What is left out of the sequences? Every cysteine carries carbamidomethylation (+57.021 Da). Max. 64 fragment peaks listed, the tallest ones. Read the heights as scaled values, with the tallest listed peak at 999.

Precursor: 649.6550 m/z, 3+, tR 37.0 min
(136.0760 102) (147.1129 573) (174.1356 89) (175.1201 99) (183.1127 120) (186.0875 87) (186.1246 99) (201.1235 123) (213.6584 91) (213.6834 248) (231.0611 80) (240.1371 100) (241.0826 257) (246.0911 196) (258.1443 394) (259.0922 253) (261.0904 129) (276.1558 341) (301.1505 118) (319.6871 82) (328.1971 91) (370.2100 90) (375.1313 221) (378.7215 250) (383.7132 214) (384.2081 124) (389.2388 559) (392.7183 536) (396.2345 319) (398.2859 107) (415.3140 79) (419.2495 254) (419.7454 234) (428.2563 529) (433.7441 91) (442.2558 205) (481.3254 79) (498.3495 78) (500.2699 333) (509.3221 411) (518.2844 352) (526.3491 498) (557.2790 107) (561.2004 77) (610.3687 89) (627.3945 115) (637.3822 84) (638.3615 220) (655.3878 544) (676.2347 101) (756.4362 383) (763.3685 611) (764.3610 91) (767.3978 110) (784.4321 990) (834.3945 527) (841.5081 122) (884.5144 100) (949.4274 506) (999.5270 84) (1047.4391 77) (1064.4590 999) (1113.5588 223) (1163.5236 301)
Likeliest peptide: RKLQEEVDDANMELEK [confident, 99%]
Modified residues: none; Formula: C80H135N23O31S; Monoisotopic mass: 1945.9415 Da; Error: +0.9 ppm; Explained intensity: 77%; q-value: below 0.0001; Protein match: Myosin motor domain-containing protein (DPMN_026642, A0A9D4RDQ0); Residues: 1316-1331; Organism: Dreissena polymorpha; Neutral mass: 1945.943 Da; Order not shown by the fragments: R1-L3, N11-M12
Ions assigned: 1064.4590 = y9+, 784.4321 = b6+, 763.3685 = y6+, 147.1129 = y1+, 389.2388 = y3+, 655.3878 = b5+, 392.7183 = b6++, 834.3945 = y7+, 949.4274 = y8+, 526.3491 = b4+, 509.3221 = b4-NH3+, 258.1443 = y2-H2O+, 756.4362 = a6+, 518.2844 = y4+, 276.1558 = y2+, 500.2699 = y4-H2O+, 1163.5236 = y10+, 241.0826 = int(EE-H2O), 259.0922 = int(EE), 1113.5588 = b9+, 375.1313 = int(NME), 638.3615 = b5-NH3+, 383.7132 = b6-H2O++, 442.2558 = b7++, 246.0911 = int(NM), 261.0904 = int(ME), 384.2081 = b6-NH3++, 627.3945 = a5+, 767.3978 = b6-NH3+, 398.2859 = b3+, 557.2790 = b9++, 433.7441 = b7-NH3++, 328.1971 = b5++, 186.0875 = int(AN), 637.3822 = b5-H2O+, 319.6871 = b5-NH3++, 231.0611 = int(DD), 498.3495 = a4+, 1047.4391 = y9-NH3+

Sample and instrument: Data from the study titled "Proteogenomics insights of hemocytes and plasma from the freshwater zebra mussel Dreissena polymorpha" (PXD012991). The sample under study is from Dreissena polymorpha. Digestion of the proteins employed trypsin. Recorded on Q Exactive.